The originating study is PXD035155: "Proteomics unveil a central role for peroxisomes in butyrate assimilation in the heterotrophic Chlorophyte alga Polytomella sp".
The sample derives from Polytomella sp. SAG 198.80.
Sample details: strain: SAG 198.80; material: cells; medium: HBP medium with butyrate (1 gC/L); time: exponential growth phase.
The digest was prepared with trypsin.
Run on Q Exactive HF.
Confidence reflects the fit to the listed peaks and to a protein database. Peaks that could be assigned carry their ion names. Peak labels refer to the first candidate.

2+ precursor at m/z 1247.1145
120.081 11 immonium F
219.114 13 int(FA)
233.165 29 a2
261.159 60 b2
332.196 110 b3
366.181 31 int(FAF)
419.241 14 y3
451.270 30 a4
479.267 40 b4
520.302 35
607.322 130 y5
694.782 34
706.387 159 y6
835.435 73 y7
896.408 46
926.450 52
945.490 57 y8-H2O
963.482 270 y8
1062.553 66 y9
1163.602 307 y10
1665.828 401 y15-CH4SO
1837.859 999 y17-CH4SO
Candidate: LFAFIGDGSFQM[+15.9949]TVQEVSTMLR (confidence 0.90)
PTMs: oxidation on M12
Elemental formula: C111H173N27O34S2
Error: +2.6 ppm
Share of listed intensity explained: 94%
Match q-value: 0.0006
Neutral mass: 2492.214 Da